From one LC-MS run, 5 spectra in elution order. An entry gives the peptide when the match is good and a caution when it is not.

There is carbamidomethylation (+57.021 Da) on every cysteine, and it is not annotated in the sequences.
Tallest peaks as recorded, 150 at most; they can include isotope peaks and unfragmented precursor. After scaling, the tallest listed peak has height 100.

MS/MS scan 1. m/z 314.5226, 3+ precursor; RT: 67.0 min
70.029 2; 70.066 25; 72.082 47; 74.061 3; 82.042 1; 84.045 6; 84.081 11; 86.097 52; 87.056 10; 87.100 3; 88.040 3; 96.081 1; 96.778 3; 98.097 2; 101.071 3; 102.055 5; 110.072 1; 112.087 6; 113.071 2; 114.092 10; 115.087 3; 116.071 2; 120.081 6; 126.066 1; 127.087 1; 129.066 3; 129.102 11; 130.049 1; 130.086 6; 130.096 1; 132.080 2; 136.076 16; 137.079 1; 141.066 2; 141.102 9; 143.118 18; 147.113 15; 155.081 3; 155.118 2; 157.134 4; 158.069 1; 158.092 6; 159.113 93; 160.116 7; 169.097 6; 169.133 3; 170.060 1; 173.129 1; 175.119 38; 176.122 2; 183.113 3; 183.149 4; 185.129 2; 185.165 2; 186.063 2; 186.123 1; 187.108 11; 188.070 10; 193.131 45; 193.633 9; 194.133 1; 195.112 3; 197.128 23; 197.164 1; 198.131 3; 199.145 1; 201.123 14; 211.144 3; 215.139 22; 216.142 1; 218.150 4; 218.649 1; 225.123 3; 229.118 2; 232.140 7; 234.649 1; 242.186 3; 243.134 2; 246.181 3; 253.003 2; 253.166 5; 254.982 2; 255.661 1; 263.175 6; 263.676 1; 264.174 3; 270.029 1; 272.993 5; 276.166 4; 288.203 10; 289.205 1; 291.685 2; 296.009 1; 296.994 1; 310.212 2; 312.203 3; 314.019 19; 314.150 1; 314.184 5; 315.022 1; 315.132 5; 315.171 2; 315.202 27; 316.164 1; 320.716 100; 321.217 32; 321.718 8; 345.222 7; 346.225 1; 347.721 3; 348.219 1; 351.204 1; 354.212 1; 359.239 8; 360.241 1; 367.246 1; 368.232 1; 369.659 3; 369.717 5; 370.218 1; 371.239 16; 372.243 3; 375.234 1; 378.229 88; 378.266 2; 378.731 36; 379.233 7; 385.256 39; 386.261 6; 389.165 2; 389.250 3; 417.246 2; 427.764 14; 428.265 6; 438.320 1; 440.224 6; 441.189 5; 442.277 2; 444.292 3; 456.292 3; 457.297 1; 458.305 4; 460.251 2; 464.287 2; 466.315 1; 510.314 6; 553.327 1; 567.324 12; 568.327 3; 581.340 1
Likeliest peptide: SVDLRPVR (probable)
Mods: none; Error: +0.6 ppm; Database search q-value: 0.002
Ion assignments: 175.119 = y1+, 371.239 = y3+, 186.123 = y3++, 264.174 = y4++, 320.716 = y5++, 378.229 = y6++, 427.764 = y7++, 187.108 = b2+, 158.092 = y1-NH3+, 354.212 = y3-NH3+, 510.314 = y4-NH3+, 255.661 = y4-NH3++, 312.203 = y5-NH3++, 369.717 = y6-NH3++, 169.097 = b2-H2O+, 159.113 = a2+, 169.133 = int PV-CO, 197.128 = int PV, 201.123 = int DL-CO, 229.118 = int DL, 367.246 = int LRP, 466.315 = int LRPV, 70.066 = Imm-P, 72.082 = Imm-V, 86.097 = Imm-L/I, 88.040 = Imm-D, 112.087 = Imm-R-NH3, 87.100 = Imm-L/I isotope, 160.116 = a2+ isotope, 176.122 = y1+ isotope, 198.131 = int PV isotope, 321.217 = y5++ isotope, 321.718 = y5++ 2nd isotope, 370.218 = y6-NH3++ isotope, 372.243 = y3+ isotope, 378.731 = y6++ isotope, 379.233 = y6++ 2nd isotope, 428.265 = y7++ isotope

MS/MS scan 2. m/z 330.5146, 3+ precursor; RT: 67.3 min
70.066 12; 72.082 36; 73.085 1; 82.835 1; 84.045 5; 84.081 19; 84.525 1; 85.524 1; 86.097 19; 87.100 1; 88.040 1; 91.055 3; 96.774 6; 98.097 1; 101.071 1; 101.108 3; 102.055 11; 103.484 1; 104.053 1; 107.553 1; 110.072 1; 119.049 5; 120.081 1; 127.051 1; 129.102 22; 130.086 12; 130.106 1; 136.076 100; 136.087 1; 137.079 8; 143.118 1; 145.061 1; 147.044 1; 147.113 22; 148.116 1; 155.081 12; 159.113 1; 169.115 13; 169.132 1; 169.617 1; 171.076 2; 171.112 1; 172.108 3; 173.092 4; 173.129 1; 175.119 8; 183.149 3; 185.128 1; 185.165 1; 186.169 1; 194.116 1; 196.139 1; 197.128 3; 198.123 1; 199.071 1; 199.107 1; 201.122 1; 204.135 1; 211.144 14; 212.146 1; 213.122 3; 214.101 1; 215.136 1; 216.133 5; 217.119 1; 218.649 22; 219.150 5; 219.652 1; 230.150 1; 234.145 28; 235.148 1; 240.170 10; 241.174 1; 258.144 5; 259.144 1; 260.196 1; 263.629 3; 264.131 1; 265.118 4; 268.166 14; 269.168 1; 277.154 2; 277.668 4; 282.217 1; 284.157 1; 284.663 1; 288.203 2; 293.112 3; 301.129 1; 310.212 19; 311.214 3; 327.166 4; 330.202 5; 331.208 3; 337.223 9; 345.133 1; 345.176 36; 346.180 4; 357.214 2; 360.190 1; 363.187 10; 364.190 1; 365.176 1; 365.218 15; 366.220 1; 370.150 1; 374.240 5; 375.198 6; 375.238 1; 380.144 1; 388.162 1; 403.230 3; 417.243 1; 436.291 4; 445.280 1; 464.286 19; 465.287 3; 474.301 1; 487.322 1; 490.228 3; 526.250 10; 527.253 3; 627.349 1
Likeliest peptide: not identified

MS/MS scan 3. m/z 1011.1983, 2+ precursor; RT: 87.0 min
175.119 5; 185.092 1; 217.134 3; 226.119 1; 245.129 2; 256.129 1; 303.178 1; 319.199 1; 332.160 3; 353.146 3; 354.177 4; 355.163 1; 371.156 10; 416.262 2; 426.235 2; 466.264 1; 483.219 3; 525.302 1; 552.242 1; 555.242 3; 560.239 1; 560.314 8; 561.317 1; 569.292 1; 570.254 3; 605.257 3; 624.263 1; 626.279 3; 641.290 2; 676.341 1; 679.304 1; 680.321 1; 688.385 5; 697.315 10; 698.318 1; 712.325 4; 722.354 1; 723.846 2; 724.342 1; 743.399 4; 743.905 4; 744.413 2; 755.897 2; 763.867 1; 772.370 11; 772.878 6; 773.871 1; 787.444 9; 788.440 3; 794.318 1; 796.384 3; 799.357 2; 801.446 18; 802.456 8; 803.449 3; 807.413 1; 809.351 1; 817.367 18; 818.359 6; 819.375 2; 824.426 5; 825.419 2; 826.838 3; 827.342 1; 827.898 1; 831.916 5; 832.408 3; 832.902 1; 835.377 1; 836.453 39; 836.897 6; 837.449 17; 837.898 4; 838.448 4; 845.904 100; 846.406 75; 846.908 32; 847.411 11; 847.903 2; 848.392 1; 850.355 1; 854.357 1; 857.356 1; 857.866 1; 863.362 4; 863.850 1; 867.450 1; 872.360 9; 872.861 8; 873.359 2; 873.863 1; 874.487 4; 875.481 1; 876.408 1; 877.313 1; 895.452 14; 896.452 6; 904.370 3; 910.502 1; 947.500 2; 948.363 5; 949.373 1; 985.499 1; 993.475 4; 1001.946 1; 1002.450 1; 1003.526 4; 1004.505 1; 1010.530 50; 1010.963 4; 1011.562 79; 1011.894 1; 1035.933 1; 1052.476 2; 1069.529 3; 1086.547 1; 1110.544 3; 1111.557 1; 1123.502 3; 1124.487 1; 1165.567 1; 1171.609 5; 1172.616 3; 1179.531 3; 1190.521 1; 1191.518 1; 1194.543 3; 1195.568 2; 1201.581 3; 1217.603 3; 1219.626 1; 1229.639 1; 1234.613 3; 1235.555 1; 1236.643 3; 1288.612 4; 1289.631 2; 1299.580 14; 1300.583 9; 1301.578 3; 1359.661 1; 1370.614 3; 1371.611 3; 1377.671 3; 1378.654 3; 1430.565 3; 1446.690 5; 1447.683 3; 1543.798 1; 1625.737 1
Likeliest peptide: no reliable match

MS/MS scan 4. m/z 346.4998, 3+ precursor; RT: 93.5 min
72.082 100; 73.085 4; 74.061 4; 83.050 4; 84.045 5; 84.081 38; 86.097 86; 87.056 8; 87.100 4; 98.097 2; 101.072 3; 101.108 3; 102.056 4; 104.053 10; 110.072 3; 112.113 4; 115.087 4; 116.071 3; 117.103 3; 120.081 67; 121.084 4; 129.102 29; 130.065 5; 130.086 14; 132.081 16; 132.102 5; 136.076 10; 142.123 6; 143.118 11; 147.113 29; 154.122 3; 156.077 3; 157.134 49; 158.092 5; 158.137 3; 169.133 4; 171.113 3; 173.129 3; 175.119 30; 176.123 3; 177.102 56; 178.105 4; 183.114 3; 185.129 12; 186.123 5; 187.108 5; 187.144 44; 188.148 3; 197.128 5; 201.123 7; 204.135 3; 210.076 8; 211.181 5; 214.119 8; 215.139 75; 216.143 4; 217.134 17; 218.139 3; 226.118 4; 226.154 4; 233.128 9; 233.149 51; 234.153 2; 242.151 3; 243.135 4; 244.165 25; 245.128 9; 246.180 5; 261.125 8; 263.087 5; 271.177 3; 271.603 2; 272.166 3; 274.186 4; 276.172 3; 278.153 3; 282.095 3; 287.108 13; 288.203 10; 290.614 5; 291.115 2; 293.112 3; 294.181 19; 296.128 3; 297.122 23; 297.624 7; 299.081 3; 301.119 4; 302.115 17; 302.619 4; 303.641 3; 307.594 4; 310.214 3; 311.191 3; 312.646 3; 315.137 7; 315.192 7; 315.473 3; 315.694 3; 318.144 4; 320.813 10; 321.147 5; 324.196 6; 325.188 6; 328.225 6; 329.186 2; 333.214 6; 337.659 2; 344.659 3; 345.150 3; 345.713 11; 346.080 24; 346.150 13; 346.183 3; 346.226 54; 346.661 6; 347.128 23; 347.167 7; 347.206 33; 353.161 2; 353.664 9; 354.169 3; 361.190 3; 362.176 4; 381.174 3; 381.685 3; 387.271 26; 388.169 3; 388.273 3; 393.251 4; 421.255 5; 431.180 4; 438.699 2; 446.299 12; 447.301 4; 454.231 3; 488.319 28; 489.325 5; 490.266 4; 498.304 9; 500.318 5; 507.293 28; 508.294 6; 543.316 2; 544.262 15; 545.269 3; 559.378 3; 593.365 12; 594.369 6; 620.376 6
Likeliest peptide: no confident match

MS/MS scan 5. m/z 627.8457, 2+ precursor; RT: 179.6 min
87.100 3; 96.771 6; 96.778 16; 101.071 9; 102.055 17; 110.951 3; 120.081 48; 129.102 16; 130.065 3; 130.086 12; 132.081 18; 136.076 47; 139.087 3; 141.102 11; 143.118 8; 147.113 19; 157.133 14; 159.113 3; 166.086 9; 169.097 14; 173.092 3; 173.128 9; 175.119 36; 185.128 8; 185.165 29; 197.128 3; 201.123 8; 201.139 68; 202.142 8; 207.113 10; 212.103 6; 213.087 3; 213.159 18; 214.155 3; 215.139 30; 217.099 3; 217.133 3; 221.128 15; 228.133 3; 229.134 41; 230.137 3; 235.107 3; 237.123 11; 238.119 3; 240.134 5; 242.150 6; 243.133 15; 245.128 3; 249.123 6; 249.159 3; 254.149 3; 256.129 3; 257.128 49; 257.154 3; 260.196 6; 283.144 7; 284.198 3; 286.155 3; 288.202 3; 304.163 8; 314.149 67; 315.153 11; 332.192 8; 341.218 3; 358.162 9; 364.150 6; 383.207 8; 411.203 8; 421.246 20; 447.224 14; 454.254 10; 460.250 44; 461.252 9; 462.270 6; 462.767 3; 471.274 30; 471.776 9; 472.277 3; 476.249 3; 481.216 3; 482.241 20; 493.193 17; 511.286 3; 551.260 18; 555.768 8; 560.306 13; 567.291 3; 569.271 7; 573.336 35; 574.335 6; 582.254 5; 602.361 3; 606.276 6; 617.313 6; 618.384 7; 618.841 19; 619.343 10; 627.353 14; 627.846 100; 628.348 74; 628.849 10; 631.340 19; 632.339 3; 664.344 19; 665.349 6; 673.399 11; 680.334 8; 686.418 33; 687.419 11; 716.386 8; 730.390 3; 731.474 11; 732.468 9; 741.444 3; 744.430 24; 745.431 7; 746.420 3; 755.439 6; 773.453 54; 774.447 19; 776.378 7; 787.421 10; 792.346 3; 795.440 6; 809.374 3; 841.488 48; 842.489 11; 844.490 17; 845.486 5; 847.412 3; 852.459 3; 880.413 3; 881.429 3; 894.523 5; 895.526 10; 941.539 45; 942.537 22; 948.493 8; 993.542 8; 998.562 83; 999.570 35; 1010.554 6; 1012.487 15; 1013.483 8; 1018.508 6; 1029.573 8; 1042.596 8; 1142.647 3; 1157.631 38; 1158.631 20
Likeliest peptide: no confident match
Seems to contain ions of: VIVTTGGILSTPAASNLIR, 3+, precursor 628.37. Ions: 175.119 = y1+, 213.159 = b2+, 288.202 = y2+, 602.361 = y5+, 673.399 = y6+, 841.488 = y8+, 942.537 = y9+, 1029.573 = y10+, 1142.647 = y11+

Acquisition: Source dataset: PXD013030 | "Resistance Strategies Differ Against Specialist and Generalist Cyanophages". Experimental condition: organism: Synechococcus; treatment: cyanophage infection. Enzyme: trypsin. Peptides were fragmented with HCD and the spectra were recorded on Q Exactive.